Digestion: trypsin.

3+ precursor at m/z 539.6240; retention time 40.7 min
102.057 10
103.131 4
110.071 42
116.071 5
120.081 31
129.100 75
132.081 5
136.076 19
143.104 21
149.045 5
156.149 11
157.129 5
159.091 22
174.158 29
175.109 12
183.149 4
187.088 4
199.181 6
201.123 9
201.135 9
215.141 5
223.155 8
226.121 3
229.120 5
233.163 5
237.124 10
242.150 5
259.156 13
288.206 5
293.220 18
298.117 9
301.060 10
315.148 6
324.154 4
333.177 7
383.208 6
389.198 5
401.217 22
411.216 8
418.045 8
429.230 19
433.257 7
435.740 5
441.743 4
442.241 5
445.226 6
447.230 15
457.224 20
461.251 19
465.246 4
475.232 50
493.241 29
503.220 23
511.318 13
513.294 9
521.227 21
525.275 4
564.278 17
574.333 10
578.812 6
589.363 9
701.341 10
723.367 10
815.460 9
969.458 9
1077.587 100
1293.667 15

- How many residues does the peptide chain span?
  The peptide has 13 residues.

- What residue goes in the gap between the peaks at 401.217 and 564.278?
  The step is 163.061; tyrosine (Y) has residue mass 163.063 and matches it.

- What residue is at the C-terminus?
  Arginine, i.e. R.

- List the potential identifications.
  [-17.0265]-QVLHILQTHYPER
Posterior probability: 98%

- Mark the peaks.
  102.057 is immonium E, 110.071 is immonium H, 136.076 is immonium Y, 383.208 is y3-H2O, 401.217 is y3, 433.257 is a4, 461.251 is b4, 564.278 is y4, 574.333 is b5, 578.812 is y9²⁺, 701.341 is y5, 1293.667 is y10

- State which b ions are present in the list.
  b4 and b5.